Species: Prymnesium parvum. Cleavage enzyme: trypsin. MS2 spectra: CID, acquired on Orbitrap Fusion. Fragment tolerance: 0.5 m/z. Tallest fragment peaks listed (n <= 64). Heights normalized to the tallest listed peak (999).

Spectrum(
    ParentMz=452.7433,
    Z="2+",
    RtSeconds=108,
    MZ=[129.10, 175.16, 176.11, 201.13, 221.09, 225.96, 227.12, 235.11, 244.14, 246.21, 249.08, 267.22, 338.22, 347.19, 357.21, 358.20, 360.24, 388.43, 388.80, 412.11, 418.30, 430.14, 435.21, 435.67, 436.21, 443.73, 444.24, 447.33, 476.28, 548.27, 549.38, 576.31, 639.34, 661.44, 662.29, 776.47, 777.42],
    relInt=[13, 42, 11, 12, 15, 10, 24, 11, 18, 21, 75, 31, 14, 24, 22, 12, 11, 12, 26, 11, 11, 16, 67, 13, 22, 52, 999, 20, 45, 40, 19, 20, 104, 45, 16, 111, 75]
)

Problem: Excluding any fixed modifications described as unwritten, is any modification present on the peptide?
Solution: None.

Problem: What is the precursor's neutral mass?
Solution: A neutral mass of 903.472 Da follows from (m/z − 1.00728) × 2.

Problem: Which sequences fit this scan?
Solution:
* KDITSNAR	very strong, 99%

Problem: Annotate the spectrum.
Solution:
  175.16 y1
  227.12 b2-NH3
  246.21 y2
  357.21 b3
  360.24 y3
  388.80 y7++
  444.24 precursor-H2O++
  548.27 y5
  549.38 y5 13C
  661.44 y6
  662.29 y6 13C
  776.47 y7